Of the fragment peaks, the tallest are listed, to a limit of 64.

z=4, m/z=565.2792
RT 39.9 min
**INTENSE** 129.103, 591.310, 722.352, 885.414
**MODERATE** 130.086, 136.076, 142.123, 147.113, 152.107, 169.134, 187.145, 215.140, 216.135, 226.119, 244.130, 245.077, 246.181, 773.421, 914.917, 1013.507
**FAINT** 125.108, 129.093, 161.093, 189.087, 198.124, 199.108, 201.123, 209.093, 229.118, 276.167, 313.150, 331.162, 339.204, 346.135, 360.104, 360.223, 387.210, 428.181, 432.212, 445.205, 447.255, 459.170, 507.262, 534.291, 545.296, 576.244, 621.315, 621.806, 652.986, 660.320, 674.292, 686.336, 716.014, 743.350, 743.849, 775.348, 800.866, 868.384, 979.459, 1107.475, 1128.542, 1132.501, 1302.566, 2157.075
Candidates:
  LTSKDLDDELDKYMGSSNVK 99%
Molecular formula: C95H156N24O37S | Theoretical neutral mass: 2257.0784 Da | Error: +4.1 ppm | Intensity explained: 77% | Backbone bonds with an ion: 17 of 19 | Protein's organism: Plasmodium falciparum
Assigned peaks: 129.103: y1-H2O, 591.310: y6, 722.352: y7, 885.414: y8, 187.145: a2, 147.113: y1, 136.076: Y immonium, 215.140: b2, 244.130: internal KD, 130.086: y1-NH3, 914.917: y16(2+), 216.135: internal SK, 245.077: internal DE, 246.181: y2, 1013.507: y9, 198.124: internal SK-H2O, 507.262: y9(2+), 621.315: y11(2+), 229.118: internal DL, 447.255: y4, 1128.542: y10, 360.223: y3, 459.170: internal DLDD, 161.093: internal TS-CO, 331.162: internal SKD, 743.849: y13(2+) 13C, 800.866: y14(2+), 545.296: b5, 201.123: internal DL-CO, 534.291: y5, 432.212: internal TSKD, 189.087: internal TS, 743.350: y13(2+), 313.150: internal SKD-H2O, 868.384: y8-NH3, 346.135: internal GSSN, 387.210: b7(2+), 652.986: y17(3+), 360.104: internal DDE

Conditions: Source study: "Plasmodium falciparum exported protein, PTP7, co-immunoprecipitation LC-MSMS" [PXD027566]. Biological source: Plasmodium falciparum 3D7. Conditions of this sample: material: infected red blood cells, mid-trophozoite stage; genotype: PTP7-GFP endogenous tag; treatment: GFP-Trap pull-down of PTP7-GFP; time: mid-trophozoite stage; medium: RPMI 1640 with human serum and AlbuMAX II, human red blood cells; extract: co-immunoprecipitation eluate (GFP-Trap). Proteolysis: trypsin. The measurements were made on Q Exactive HF.